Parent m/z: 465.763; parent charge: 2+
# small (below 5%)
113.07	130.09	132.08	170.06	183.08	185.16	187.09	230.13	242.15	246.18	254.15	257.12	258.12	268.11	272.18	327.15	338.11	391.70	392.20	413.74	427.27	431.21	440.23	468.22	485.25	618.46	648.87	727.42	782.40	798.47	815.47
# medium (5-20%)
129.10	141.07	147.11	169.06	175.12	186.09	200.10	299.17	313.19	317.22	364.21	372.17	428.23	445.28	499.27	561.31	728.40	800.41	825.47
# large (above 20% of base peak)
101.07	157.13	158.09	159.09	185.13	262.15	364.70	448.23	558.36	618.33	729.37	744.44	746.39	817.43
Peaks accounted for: {"101.07": "Imm-Q", "157.13": "a2", "158.09": "y1-NH3", "159.09": "Imm-W", "175.12": "y1", "185.13": "b2", "186.09": "internal QG", "200.10": "internal AQ", "257.12": "internal AQG", "262.15": "y2", "299.17": "internal QGL", "313.19": "b3", "364.70": "y6-H2O(2+)", "431.21": "y3-NH3", "448.23": "y3", "485.25": "internal QGLW", "561.31": "y4", "618.33": "y5", "729.37": "y6-NH3", "746.39": "y6", "800.41": "y7-NH3", "817.43": "y7"}
Candidate sequences:
#1 LAQGLWSR 99%
Molecular formula: C42H67N13O11 | Cleavages seen: 7 of 7 | Protein match: Enterotoxin (Amuc_0216, B2UMB0) | Protein positions: 368-375 | Measured neutral mass: 929.511 Da | Stretches of unproven order: none

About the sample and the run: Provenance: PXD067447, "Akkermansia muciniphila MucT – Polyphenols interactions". The origin of the sample is Akkermansia muciniphila ATCC BAA-835. The study examines how the gut bacterium Akkermansia muciniphila MucT adapts at the proteome level to dietary proanthocyanidins, with attention to iron acquisition and xenosiderophore uptake. Cultures were grown in basal medium with cranberry PACs, grape skin PACs, urolithin A or a vehicle control, in triplicate, and harvested after 12 and 21 hours. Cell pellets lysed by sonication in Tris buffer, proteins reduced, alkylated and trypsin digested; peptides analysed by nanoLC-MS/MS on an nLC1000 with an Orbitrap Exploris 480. The sample: strain: MucT (ATCC BAA-835); material: cells; medium: basal medium; treatment: vehicle control; time: 21 h. For digestion, trypsin was used. The instrument was Orbitrap Exploris 480, and the fragmentation method was HCD.